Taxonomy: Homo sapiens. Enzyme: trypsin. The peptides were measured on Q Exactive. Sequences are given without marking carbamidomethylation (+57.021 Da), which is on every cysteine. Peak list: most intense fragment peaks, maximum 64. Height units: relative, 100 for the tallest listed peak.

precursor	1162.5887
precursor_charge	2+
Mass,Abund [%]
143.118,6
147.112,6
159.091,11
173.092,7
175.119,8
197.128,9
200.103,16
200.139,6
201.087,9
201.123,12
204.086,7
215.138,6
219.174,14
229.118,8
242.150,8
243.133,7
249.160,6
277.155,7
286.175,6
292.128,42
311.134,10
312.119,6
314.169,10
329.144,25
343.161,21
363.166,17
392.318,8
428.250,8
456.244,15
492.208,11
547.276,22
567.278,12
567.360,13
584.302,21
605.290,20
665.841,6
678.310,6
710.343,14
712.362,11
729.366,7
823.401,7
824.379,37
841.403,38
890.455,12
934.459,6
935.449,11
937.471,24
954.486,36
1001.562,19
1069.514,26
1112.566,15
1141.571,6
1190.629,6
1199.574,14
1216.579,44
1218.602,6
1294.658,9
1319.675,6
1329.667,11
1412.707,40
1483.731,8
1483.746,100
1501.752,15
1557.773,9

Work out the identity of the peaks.
y5 = 547.276, b2 = 229.118, b3 = 343.161, b4 = 456.244, b5 = 584.302, b6 = 712.362, b7 = 841.403, b8 = 954.486, b9 = 1069.514, b10 = 1216.579, b11 = 1329.667, b13 = 1501.752, b5-NH3 = 567.278, b7-NH3 = 824.379, b12-H2O = 1412.707, a2 = 201.123, a4 = 428.250, int(TA) = 173.092, int(LT-H2O) = 197.128, int(QA) = 200.103, int(AE) = 201.087, int(LT) = 215.138, int(LQ) = 242.150, int(EI) = 243.133, int(LY-CO) = 249.160, int(LY) = 277.155, int(LTA) = 286.175, int(YQ) = 292.128, int(QAE-H2O) = 311.134, int(AEL) = 314.169, int(QAE) = 329.144, int(YQA) = 363.166, int(YQAE) = 492.208

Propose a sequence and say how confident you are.
LDNLQQEIDFLTALYQAELS
Reliability: 0.99